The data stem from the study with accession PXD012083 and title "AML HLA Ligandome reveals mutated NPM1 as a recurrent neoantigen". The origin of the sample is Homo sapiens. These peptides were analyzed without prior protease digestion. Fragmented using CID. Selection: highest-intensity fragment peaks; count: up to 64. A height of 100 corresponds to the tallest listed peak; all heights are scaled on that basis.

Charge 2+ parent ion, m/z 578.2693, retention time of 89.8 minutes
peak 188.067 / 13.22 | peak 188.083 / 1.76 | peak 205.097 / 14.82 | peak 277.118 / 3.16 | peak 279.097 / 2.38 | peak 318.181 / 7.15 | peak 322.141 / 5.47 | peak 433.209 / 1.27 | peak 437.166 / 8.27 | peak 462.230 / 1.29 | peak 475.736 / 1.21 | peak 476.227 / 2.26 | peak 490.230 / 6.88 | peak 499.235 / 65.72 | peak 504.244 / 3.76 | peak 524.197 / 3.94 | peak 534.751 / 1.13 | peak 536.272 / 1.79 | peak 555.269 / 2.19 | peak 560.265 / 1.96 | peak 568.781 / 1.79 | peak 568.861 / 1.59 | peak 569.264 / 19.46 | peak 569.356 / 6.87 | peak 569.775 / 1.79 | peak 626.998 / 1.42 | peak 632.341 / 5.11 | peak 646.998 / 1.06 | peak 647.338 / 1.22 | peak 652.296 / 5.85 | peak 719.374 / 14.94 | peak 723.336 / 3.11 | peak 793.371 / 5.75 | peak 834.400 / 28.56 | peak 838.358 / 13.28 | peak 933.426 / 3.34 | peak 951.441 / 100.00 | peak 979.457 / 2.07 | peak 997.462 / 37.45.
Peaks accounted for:
| m/z | ion |
|---|---|
| 205.097 | y1 |
| 318.181 | y2 |
| 433.209 | y3 |
| 504.244 | y4 |
| 632.341 | y5 |
| 719.374 | y6 |
| 834.400 | y7 |
| 997.462 | y8 |
| 499.235 | y8^2+ |
| 534.751 | y9^2+ |
| 322.141 | b3 |
| 437.166 | b4 |
| 524.197 | b5 |
| 652.296 | b6 |
| 723.336 | b7 |
| 838.358 | b8 |
| 951.441 | b9 |
| 476.227 | b9^2+ |
| 979.457 | y8-H2O |
| 490.230 | y8-H2O^2+ |
| 933.426 | b9-H2O |
| 569.264 | precursor-H2O^2+ |
| 279.097 | YD internal |
ID: SAYDSKADIW
Posterior probability: 0.99
Runners-up: none
PTMs: none
Chemical formula: C52H74N12O18
Theoretical neutral mass: 1154.5244 Da
Mass error: -0.3 ppm
Explained intensity: 88%
Bond coverage: 9 of 9
Observed mass: 1154.524 Da
Order not shown by the fragments: none